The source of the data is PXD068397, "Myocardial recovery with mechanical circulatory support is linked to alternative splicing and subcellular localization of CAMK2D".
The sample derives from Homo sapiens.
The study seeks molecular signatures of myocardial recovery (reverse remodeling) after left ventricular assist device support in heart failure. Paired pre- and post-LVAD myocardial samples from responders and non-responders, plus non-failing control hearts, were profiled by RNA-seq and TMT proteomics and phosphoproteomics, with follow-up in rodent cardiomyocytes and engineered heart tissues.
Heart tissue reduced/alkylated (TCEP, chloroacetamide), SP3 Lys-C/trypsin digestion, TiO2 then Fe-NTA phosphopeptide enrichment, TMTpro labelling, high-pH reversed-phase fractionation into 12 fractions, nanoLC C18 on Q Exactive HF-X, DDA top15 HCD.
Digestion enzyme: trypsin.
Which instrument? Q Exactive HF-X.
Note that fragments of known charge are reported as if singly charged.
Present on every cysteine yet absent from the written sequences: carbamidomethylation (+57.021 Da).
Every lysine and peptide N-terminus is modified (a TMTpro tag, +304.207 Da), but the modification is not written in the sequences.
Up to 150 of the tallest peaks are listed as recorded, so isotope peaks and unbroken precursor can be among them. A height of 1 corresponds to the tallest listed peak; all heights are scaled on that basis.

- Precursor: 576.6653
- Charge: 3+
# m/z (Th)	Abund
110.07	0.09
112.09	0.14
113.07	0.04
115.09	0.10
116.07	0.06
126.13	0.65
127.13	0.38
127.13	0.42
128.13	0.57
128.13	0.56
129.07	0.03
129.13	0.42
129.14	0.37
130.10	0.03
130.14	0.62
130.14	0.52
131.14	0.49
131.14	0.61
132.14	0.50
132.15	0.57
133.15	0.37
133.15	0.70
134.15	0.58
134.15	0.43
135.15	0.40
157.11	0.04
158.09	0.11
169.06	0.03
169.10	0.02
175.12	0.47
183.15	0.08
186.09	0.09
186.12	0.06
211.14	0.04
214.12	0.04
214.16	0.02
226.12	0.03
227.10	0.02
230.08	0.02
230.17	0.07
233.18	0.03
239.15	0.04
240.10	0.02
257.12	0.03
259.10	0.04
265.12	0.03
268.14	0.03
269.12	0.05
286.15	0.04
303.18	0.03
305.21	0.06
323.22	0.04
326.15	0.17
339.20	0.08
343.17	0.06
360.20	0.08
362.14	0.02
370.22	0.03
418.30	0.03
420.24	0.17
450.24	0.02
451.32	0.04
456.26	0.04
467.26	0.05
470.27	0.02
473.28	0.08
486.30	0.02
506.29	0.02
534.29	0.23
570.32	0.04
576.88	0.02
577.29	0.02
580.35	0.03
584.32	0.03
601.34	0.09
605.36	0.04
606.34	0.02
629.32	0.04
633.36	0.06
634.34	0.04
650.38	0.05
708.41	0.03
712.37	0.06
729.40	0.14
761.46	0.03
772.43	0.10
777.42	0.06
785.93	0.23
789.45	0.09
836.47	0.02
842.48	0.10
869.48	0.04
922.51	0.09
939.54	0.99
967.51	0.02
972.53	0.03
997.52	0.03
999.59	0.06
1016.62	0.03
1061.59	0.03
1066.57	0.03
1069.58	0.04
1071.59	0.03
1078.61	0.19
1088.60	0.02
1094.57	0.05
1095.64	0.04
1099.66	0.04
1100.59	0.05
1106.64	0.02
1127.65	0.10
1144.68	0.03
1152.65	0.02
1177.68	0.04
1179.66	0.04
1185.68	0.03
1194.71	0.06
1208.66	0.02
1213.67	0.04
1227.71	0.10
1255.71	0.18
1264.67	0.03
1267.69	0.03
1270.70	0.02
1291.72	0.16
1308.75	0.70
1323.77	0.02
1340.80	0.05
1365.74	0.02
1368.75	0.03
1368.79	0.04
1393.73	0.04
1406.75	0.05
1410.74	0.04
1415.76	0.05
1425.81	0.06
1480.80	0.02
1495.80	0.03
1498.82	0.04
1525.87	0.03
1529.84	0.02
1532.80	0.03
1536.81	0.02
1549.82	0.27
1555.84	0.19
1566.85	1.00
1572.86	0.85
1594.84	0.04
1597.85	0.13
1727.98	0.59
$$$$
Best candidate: DNVRPLQQLGQR
Chance of being right: 99%
Alternative assignments: none found
Mods: only the fixed ones | Molecular formula: C67[13C]7H127N23[15N]2O22 | Monoisotopic mass: 1726.9763 Da | Share of listed intensity explained: 75% | Source protein: Carbonic anhydrase 4 (CA4, P22748) | Measured neutral mass: 1726.974 Da | Residues the ladder does not order: none
Explained peaks: immonium R-NH3 at 112.09 | tag reporter at 126.13 | tag reporter at 127.13 | tag reporter at 127.13 | tag reporter at 128.13 | tag reporter at 128.13 | tag reporter at 129.13 | tag reporter at 129.14 | tag reporter at 130.14 | tag reporter at 130.14 | tag reporter at 131.14 | tag reporter at 131.14 | tag reporter at 132.14 | tag reporter at 132.15 | tag reporter at 133.15 | tag reporter at 133.15 | tag reporter at 134.15 | tag reporter at 134.15 | tag reporter at 135.15 | y1-H2O at 157.11 | y1-NH3 at 158.09 | y1 at 175.12 | internal-PL-CO at 183.15 | internal-GQ at 186.09 | internal-NV-CO at 186.12 | internal-PL at 211.14 | internal-NV at 214.12 | internal-QQ at 257.12 | y2-NH3 at 286.15 | y2 at 303.18 | tag ion at 305.21 | internal-PLQ at 339.20 | y3-NH3 at 343.17 | y3 at 360.20 | internal-NVR at 370.22 | b1 at 420.24 | y4-NH3 at 456.26 | internal-PLQQ at 467.26 | y8 2+ at 470.27 | y4 at 473.28 | a2 at 506.29 | b2 at 534.29 | internal-PLQQL at 580.35 | y5-NH3 at 584.32 | y5 at 601.34 | a3 at 605.36 | b3 at 633.36 | y6-NH3 at 712.37 | y6 at 729.40 | a4 at 761.46 | b4-NH3 at 772.43 | b4 at 789.45 | y7 at 842.48 | b5-NH3 at 869.48 | y8-NH3 at 922.51 | y8 at 939.54 | b6 at 999.59 | y9-NH3 at 1078.61 | y9 at 1095.64 | a7 at 1099.66 | b7 at 1127.65 | y10-NH3 at 1177.68 | y10 at 1194.71 | a8 at 1227.71 | b8 at 1255.71 | y11-NH3 at 1291.72 | y11 at 1308.75 | a9 at 1340.80 | b9 at 1368.79 | b10 at 1425.81 | precursor at 1727.98